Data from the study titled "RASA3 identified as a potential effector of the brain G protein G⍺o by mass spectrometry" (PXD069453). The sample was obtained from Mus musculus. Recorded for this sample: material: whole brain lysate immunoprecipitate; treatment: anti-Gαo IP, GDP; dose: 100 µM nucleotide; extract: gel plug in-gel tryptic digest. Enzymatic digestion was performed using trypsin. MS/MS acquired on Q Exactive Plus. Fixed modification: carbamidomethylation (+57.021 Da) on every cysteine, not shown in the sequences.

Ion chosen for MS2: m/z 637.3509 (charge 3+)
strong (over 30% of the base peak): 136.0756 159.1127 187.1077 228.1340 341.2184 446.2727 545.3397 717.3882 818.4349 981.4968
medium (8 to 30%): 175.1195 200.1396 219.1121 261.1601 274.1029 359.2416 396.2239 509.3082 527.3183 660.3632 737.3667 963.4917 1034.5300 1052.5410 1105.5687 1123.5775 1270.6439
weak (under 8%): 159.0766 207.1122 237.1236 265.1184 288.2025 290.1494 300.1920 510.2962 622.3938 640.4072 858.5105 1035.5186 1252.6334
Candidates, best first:
1. SVINLLFAAYTGDVSALR (99%)
Calculated monoisotopic mass: 1909.0309 Da
Error: -0.0 ppm
Matched intensity: 98%
Source protein: Glutaminase kidney isoform, mitochondrial (Gls, D3Z7P3)
Location: 558-575
Taxon: Mus musculus
Order taken from the database: S1-V2, N4-L5
Interpreted peaks:
- imm. Y, 136.08
- int. TG, 159.08
- a2, 159.11
- y1, 175.12
- b2, 187.11
- int. IN-CO, 200.14
- int. FA, 219.11
- int. IN, 228.13
- int. YT-CO, 237.12
- int. LF, 261.16
- int. YT, 265.12
- int. TGD, 274.10
- y2, 288.20
- int. FAA, 290.15
- b3, 300.19
- int. INL, 341.22
- y3, 359.24
- b4-H2O, 396.22
- y4, 446.27
- b5-H2O, 509.31
- b5-NH3, 510.30
- b5, 527.32
- y5, 545.34
- b6-H2O, 622.39
- b6, 640.41
- y6, 660.36
- y7, 717.39
- y8, 818.43
- b8, 858.51
- y9-H2O, 963.49
- y9, 981.50
- y10-H2O, 1034.53
- y10-NH3, 1035.52
- y10, 1052.54
- y11-H2O, 1105.57
- y11, 1123.58
- y12-H2O, 1252.63
- y12, 1270.64